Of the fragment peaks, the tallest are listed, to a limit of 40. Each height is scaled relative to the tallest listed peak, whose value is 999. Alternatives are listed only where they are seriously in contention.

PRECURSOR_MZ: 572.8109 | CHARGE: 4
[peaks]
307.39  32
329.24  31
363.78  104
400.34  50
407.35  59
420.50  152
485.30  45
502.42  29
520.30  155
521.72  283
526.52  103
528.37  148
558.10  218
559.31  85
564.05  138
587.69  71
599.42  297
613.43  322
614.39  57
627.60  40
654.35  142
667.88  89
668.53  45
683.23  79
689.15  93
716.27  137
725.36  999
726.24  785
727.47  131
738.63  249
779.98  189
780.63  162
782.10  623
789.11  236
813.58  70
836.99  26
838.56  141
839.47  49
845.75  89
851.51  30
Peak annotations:
* 725.36 = y14²⁺
* 782.10 = y15²⁺
* 613.43 = b5
* 599.42 = y6
* 738.63 = b13²⁺
* 789.11 = b14²⁺
* 779.98 = b14-H2O²⁺
* 420.50 = b7²⁺
* 528.37 = y5
* 654.35 = b18³⁺
* 838.56 = y16²⁺
* 526.52 = b14³⁺ or b9-H2O²⁺
* 689.15 = b12²⁺
* 845.75 = b15²⁺
* 667.88 = y13²⁺
* 813.58 = y8
* 614.39 = b5 iso1
* 400.34 = y4
* 307.39 = b5²⁺
* 329.24 = y3
Plausible peptides:
* HIYAQIIDDNK[+8.0142]GVTLAQASSK[+8.0142] - confident
Modified residues: a heavy SILAC label on K11 and a heavy SILAC label on K21; Chemical formula: C87[13C]12H162N24[15N]4O33; Calculated monoisotopic mass: 2287.2143 Da; Precursor mass error: +0.1 ppm; Matched intensity: 61%; Bonds covered: 11 of 20; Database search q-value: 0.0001; Protein: Large ribosomal subunit protein uL18 (rplR, A6QJ76); Position in protein: 39-59; Organism: Staphylococcus aureus; Precursor neutral mass: 2287.214 Da; Order not fixed by the main ion series: H1-Q5, D9-G12, S19-K21

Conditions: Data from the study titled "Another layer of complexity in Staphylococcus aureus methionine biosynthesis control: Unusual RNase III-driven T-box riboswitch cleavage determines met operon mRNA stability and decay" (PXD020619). The material is from Staphylococcus aureus subsp. aureus str. Newman. Conditions of this sample: strain: Newman; material: cells; medium: chemically defined medium without methionine; treatment: methionine addition after methionine deprivation; dose: 10 mM methionine. The digest was prepared with trypsin. Fragment m/z values are accurate only to about 0.5.